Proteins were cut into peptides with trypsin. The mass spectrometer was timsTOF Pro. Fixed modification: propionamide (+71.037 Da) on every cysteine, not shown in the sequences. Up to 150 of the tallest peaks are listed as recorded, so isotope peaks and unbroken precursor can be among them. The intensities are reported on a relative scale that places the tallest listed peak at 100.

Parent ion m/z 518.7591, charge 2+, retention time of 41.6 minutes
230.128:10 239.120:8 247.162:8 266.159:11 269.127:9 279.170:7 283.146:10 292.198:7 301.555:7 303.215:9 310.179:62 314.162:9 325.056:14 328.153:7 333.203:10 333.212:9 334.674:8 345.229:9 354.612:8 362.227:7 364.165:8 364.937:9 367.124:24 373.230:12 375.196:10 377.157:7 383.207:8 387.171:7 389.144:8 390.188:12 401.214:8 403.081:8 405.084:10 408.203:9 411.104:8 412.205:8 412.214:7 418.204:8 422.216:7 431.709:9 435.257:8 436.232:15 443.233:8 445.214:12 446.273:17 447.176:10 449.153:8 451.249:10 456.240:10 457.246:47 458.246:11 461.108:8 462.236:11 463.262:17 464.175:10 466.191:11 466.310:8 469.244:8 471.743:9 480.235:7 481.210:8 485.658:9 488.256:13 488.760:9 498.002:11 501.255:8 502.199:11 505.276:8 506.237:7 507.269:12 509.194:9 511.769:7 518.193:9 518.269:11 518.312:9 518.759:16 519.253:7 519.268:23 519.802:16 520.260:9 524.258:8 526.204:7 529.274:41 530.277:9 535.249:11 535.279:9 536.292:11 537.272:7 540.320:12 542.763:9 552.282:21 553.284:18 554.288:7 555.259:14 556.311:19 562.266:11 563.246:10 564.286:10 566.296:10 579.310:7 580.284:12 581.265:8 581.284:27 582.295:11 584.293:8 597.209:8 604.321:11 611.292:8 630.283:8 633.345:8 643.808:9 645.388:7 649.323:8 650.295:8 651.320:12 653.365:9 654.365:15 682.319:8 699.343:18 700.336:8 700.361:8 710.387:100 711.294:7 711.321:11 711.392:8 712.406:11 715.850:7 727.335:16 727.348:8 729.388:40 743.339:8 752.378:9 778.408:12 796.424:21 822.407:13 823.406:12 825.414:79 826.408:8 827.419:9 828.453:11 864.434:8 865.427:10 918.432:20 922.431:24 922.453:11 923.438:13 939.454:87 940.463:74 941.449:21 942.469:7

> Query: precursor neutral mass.
By the relation M = (m/z − 1.00728) × 2, M is 1035.504 Da.

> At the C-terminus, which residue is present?
K = lysine.

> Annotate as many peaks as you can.
310.179 is y2 +YK; 457.246 is y3 +F; 556.311 is y4 +V; 653.365 is y5 +P; 710.387 is y6 +G; 825.414 is y7 +D; 939.454 is y8 +N; 481.210 is b5; 580.284 is b6 +V; 727.335 is b7 +F; 922.431 is y8-NH3; 367.124 is b4-NH3; 464.175 is b5-NH3; 562.266 is b6-H2O; 563.246 is b6-NH3; 699.343 is a7; 518.759 is precursor²⁺; 458.246 is y3+i; 711.392 is y6+i; 923.438 is y8-NH3+i; 940.463 is y8+i

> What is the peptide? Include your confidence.
PNDGPVFYK
Match confidence: 0.99

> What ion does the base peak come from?
The ion y6 accounts for m/z 710.387: the last 6 residues (GPVFYK), charge 1+.